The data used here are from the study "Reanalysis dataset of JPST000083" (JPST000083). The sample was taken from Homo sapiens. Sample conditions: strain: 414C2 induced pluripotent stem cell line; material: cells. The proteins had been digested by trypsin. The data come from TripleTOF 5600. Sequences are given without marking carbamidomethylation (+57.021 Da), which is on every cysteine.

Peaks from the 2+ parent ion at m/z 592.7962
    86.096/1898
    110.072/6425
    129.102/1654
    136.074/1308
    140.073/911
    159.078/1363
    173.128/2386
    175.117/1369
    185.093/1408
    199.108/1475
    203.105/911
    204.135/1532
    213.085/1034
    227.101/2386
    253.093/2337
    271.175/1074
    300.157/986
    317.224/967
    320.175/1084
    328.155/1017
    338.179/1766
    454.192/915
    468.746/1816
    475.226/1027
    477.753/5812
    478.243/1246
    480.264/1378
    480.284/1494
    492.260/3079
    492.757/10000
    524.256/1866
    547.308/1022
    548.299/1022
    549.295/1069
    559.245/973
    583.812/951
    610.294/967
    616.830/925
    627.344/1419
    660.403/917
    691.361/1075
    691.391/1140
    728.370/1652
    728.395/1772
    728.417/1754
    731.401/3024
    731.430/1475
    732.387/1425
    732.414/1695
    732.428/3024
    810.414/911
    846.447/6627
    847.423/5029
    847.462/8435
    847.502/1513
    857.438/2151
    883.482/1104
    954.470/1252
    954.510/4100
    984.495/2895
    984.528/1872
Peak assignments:
204.135: y2 +GK
317.224: y3 +I
480.284: y4 +Y
627.344: y5 +F
728.395: y6 +T
857.438: y7 +E
954.510: y8 +P
477.753: y8^2
328.155: b3 +ETP
129.102: y1-H2O
468.746: y8-H2O^2
213.085: b2-H2O
203.105: a2
300.157: a3
86.096: L/I immonium
136.074: Y immonium
Ranked matches:
1) ETPETFYIGK: 99%
PTMs: none
Molecular formula: C55H81N11O18
Monoisotopic mass: 1183.5761 Da
Matched intensity: 23%
Bonds covered: 7 of 9
Source protein: Transcription elongation factor SPT6 (SUPT6H, Q7KZ85)
Neutral mass: 1183.578 Da